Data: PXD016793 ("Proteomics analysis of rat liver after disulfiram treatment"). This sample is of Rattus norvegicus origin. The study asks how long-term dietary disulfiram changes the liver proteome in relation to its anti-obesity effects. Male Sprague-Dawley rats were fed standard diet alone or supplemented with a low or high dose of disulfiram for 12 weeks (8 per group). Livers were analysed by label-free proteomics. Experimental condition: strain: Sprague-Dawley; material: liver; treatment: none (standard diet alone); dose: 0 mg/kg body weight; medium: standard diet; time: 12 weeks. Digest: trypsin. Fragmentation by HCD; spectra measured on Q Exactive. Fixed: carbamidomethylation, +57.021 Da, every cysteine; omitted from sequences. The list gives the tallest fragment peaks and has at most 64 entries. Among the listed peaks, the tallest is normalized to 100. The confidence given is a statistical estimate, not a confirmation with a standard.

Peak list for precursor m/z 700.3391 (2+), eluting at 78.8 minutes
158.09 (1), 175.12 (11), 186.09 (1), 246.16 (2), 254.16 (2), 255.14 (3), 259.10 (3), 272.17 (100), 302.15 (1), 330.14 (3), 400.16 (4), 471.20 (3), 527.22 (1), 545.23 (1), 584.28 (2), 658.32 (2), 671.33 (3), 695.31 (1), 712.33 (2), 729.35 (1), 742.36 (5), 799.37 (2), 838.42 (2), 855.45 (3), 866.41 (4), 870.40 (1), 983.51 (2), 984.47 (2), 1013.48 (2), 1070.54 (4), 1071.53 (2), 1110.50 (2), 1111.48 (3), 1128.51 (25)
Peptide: GSNASQLAHFDPR
How sure: 0.99
Modified residues: none
Elemental formula: C59H90N20O20
Precursor mass error: -0.3 ppm
Explained intensity: 94%
Bonds covered: 10 of 12
Protein: Glycerol-3-phosphate dehydrogenase [NAD(+)], cytoplasmic (Gpd1, O35077)
Residues: 23-35
Taxon: Rattus norvegicus
Fragment assignments:
158.09 1 y1-NH3+
175.12 11 y1+
186.09 1 internal NA
246.16 2 ?
254.16 2 y2-H2O+
255.14 3 y2-NH3+
259.10 3 b3+
272.17 100 y2+
302.15 1 a4+
330.14 3 b4+
400.16 4 internal HFD
471.20 3 internal AHFD
527.22 1 b6-H2O+
545.23 1 ?
584.28 2 ?
658.32 2 b7+
671.33 3 y5+
695.31 1 ?
712.33 2 b8-NH3+
729.35 1 b8+
742.36 5 y6+
799.37 2 ?
838.42 2 y7-NH3+
855.45 3 y7+
866.41 4 b9+
870.40 1 ?
983.51 2 y8+
984.47 2 ?
1013.48 2 b10+
1070.54 4 y9+
1071.53 2 ?
1110.50 2 b11-H2O+
1111.48 3 b11-NH3+
1128.51 25 b11+